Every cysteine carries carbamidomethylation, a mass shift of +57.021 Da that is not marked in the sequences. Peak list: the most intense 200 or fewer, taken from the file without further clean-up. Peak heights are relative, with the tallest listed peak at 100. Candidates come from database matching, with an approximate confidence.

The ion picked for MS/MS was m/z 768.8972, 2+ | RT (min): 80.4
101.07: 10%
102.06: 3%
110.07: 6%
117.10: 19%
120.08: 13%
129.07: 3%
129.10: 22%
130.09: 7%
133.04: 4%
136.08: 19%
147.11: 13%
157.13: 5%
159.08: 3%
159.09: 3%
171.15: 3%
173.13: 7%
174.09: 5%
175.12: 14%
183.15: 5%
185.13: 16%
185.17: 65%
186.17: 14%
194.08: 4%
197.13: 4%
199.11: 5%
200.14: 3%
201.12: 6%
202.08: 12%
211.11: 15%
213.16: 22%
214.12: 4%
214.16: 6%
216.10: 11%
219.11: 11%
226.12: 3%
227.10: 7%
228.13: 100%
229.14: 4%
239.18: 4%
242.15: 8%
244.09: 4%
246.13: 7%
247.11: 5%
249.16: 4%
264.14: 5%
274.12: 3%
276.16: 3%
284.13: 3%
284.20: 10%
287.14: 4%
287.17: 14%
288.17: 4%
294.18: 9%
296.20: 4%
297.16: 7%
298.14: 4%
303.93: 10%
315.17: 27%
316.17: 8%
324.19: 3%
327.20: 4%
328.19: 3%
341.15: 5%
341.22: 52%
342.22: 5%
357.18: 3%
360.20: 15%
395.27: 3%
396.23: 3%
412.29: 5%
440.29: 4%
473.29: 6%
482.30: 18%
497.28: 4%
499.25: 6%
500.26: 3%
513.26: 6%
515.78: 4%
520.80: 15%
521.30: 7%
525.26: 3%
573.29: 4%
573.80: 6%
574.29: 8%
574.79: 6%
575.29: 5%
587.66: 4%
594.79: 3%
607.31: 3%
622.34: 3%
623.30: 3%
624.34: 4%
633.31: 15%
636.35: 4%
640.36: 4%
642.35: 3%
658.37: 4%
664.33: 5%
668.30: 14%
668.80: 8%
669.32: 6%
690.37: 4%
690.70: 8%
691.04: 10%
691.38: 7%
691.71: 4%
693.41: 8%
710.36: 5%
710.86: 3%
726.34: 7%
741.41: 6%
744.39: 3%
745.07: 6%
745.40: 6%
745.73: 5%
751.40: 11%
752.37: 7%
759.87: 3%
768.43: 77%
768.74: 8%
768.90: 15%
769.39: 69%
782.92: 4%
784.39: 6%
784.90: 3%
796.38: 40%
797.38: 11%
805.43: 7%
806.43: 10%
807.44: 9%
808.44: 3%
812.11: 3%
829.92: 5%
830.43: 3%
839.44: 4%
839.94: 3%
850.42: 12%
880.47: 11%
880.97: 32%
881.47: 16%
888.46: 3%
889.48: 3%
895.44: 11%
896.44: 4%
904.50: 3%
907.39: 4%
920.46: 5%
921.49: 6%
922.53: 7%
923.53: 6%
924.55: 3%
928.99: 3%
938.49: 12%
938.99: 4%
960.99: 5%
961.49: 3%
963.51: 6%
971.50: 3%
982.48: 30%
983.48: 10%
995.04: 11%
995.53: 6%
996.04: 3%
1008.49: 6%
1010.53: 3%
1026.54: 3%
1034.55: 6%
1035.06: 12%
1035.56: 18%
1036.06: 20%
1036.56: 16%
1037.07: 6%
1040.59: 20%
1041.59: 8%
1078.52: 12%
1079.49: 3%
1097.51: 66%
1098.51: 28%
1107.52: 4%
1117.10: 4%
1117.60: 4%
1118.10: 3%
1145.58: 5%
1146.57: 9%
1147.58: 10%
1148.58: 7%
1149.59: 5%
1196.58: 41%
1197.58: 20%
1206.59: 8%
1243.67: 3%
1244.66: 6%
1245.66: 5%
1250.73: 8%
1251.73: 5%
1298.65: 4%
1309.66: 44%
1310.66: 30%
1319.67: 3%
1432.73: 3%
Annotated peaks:
ion	m/z
y1	175.12
y3	360.20
y4	473.29
y5	633.31
y6	796.38
y7	895.44
y8	982.48
y9	1097.51
y10	1196.58
y11	1309.66
b2	228.13
b3	341.22
b4	440.29
b6	642.35
b7	741.41
y9-H2O	1079.49
y12-H2O++	710.36
b2-NH3	211.11
b3-NH3	324.19
b6-H2O	624.34
a2	200.14
a4	412.29
prec++	768.90
int LVD	328.19
immonium Q	101.07
immonium C(cam)	133.04
immonium Y	136.08
b2 isotope	229.14
b3 isotope	342.22
y12-H2O++ isotope	710.86
y6 isotope	797.38
y7 isotope	896.44
y8 isotope	983.48
y9 isotope	1098.51
y10 isotope	1197.58
y11 isotope	1310.66
Possible identities:
1. VQLVDSVYCIGQR (prob. 99%)
PTMs: only the fixed ones
Monoisotopic mass: 1535.7766 Da
Protein's organism: Mus musculus
Measured neutral mass: 1535.780 Da
Order not shown by the fragments: V1-Q2, G11-Q12

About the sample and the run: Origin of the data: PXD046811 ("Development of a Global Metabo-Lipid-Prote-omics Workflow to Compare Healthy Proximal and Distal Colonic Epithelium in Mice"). The biological source of the sample is Mus musculus. The proteins underwent trypsin digestion. Peptides were fragmented with HCD and the spectra were recorded on Q Exactive HF-X.